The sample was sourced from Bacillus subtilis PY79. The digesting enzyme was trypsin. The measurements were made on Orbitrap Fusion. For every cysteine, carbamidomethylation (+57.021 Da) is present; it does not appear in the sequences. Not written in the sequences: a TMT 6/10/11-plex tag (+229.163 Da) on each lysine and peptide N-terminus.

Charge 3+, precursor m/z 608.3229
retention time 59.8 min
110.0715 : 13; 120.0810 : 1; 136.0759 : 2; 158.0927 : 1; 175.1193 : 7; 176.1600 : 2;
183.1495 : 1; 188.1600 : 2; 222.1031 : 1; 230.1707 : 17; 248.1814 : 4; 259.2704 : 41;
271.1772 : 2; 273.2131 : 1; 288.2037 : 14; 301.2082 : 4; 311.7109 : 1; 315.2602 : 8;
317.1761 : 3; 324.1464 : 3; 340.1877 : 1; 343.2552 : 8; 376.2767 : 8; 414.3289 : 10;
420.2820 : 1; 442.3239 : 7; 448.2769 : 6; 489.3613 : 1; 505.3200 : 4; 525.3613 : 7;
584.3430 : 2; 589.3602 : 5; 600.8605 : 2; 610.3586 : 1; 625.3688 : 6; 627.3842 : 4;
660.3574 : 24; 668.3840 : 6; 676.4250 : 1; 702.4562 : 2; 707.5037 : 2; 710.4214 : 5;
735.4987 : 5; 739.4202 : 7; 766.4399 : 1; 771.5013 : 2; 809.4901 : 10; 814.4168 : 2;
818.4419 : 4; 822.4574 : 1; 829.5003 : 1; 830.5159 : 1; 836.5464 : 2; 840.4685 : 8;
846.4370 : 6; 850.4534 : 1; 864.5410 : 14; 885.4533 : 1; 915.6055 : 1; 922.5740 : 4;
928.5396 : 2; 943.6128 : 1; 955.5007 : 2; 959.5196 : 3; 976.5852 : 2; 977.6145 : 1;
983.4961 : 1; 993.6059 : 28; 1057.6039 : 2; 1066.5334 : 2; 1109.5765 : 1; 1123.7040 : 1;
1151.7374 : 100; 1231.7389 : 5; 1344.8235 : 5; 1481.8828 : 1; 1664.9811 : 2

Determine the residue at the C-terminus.
Residue: lysine (K).

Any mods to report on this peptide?
No modification to report.

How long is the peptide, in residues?
11 residues.

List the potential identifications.
  AFPDWHTAYEK | 0.99

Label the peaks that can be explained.
- imm(H), 110.0715
- imm(F), 120.0810
- imm(Y), 136.0759
- whole tag, 230.1707
- a1, 273.2131
- b1, 301.2082
- y1, 376.2767
- a2, 420.2820
- b2, 448.2769
- y2, 505.3200
- b4, 660.3574
- y3, 668.3840
- y4, 739.4202
- a5, 818.4419
- y5-H2O, 822.4574
- y5, 840.4685
- b5, 846.4370
- a6, 955.5007
- y6-H2O, 959.5196
- b6, 983.4961
- b7-H2O, 1066.5334